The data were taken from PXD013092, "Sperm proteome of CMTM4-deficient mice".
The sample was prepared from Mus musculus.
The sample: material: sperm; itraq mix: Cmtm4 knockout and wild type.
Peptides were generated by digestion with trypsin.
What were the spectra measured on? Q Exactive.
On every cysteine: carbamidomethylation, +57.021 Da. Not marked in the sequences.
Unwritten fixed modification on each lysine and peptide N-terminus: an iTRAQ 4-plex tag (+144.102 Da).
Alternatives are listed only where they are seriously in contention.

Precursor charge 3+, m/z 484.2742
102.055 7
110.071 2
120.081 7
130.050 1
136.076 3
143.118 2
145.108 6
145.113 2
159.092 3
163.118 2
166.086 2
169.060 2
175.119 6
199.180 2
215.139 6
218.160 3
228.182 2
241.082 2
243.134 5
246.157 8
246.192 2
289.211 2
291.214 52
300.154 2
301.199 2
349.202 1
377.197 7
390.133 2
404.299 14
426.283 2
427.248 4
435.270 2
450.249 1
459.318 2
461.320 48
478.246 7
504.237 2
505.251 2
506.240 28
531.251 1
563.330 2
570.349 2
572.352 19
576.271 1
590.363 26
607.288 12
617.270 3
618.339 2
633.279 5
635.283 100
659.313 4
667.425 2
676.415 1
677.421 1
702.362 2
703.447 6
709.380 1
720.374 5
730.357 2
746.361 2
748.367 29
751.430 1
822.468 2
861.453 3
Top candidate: TMEEILEGLK
Conf.: 0.99
Modified residues: only the fixed ones; Theoretical neutral mass: 1449.7993 Da; Matched intensity: 82%; Bonds covered: 9 of 9; Source protein: Serine protease inhibitor A3K (Serpina3k, P07759); Species: Mus musculus; Neutral mass: 1449.801 Da; Stretches of unproven order: none
Annotation: 635.283 [b4] | 291.214 [y1] | 461.320 [y3] | 748.367 [b5] | 506.240 [b3] | 590.363 [y4] | 572.352 [y4-H2O] | 404.299 [y2] | 607.288 [a4] | 246.157 [b1] | 377.197 [b2] | 102.055 [imm(E)] | 478.246 [a3] | 703.447 [y5] | 215.139 [internal EI-CO] | 145.108 [intact tag] | 720.374 [a5] | 243.134 [internal EI] | 861.453 [b6] | 218.160 [a1] | 617.270 [b4-H2O] | 730.357 [b5-H2O] | 300.154 [internal LEG] | 390.133 [internal MEE] | 349.202 [a2]